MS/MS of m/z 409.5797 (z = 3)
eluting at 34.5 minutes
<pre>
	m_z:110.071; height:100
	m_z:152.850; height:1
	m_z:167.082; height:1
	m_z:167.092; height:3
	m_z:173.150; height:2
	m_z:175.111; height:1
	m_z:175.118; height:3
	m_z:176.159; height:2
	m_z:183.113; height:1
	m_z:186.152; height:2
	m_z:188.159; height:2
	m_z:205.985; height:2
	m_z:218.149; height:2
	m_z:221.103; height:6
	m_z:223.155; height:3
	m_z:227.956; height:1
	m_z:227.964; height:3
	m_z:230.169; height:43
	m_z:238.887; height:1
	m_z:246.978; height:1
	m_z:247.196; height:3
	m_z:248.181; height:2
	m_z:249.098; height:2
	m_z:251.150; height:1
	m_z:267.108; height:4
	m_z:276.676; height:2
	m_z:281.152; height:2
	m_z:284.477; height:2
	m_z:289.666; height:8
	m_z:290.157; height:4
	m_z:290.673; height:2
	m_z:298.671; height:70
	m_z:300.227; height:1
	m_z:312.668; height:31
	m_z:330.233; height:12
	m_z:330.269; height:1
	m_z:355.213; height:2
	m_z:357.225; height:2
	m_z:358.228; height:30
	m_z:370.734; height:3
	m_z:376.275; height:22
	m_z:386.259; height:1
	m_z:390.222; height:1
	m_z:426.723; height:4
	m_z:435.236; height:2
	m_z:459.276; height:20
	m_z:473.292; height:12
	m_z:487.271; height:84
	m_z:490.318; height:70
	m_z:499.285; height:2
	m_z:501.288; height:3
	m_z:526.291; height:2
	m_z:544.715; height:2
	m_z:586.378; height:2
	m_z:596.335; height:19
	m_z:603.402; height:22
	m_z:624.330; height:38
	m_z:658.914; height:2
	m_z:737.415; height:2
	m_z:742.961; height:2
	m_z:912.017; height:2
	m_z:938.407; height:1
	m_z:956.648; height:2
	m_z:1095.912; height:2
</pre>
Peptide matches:
1. [TMT6plex]-EGAHINK[TMT6plex] (confidence 90%)
Error: -1.0 ppm
Share of listed intensity explained: 69%
Bonds covered: 4 of 6
Observed mass: 1225.717 Da
Order not shown by the fragments: E1-A3
Ions assigned:
<pre>
	m_z:110.071; height:100; assignment:immonium H
	m_z:152.850; height:1; assignment:?
	m_z:167.082; height:1; assignment:?
	m_z:167.092; height:3; assignment:?
	m_z:173.150; height:2; assignment:?
	m_z:175.111; height:1; assignment:?
	m_z:175.118; height:3; assignment:?
	m_z:176.159; height:2; assignment:?
	m_z:183.113; height:1; assignment:?
	m_z:186.152; height:2; assignment:?
	m_z:188.159; height:2; assignment:?
	m_z:205.985; height:2; assignment:?
	m_z:218.149; height:2; assignment:?
	m_z:221.103; height:6; assignment:?
	m_z:223.155; height:3; assignment:internal HI-CO
	m_z:227.956; height:1; assignment:?
	m_z:227.964; height:3; assignment:?
	m_z:230.169; height:43; assignment:tag ion
	m_z:238.887; height:1; assignment:?
	m_z:246.978; height:1; assignment:?
	m_z:247.196; height:3; assignment:?
	m_z:248.181; height:2; assignment:?
	m_z:249.098; height:2; assignment:?
	m_z:251.150; height:1; assignment:internal HI
	m_z:267.108; height:4; assignment:?
	m_z:276.676; height:2; assignment:?
	m_z:281.152; height:2; assignment:?
	m_z:284.477; height:2; assignment:?
	m_z:289.666; height:8; assignment:?
	m_z:290.157; height:4; assignment:?
	m_z:290.673; height:2; assignment:?
	m_z:298.671; height:70; assignment:?
	m_z:300.227; height:1; assignment:?
	m_z:312.668; height:31; assignment:b4 2+
	m_z:330.233; height:12; assignment:?
	m_z:330.269; height:1; assignment:?
	m_z:355.213; height:2; assignment:?
	m_z:357.225; height:2; assignment:?
	m_z:358.228; height:30; assignment:?
	m_z:370.734; height:3; assignment:y4 2+
	m_z:376.275; height:22; assignment:y1
	m_z:386.259; height:1; assignment:?
	m_z:390.222; height:1; assignment:?
	m_z:426.723; height:4; assignment:?
	m_z:435.236; height:2; assignment:?
	m_z:459.276; height:20; assignment:a3
	m_z:473.292; height:12; assignment:y2-NH3
	m_z:487.271; height:84; assignment:b3
	m_z:490.318; height:70; assignment:y2
	m_z:499.285; height:2; assignment:?
	m_z:501.288; height:3; assignment:?
	m_z:526.291; height:2; assignment:?
	m_z:544.715; height:2; assignment:?
	m_z:586.378; height:2; assignment:y3-NH3
	m_z:596.335; height:19; assignment:a4
	m_z:603.402; height:22; assignment:y3
	m_z:624.330; height:38; assignment:b4
	m_z:658.914; height:2; assignment:?
	m_z:737.415; height:2; assignment:b5
	m_z:742.961; height:2; assignment:?
	m_z:912.017; height:2; assignment:?
	m_z:938.407; height:1; assignment:?
	m_z:956.648; height:2; assignment:?
	m_z:1095.912; height:2; assignment:?
</pre>

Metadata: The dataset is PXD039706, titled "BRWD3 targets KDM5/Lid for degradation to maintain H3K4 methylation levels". Derived from Drosophila melanogaster. Sample details: material: embryos; time: 18-24 h after egg laying; extract: anti-HA immunoprecipitation; mixed conditions: BRWD3-HA IP and Oregon-R control IP, 3 replicates each. The digestion used trypsin. Peptides were fragmented with HCD and the spectra were recorded on Orbitrap Fusion.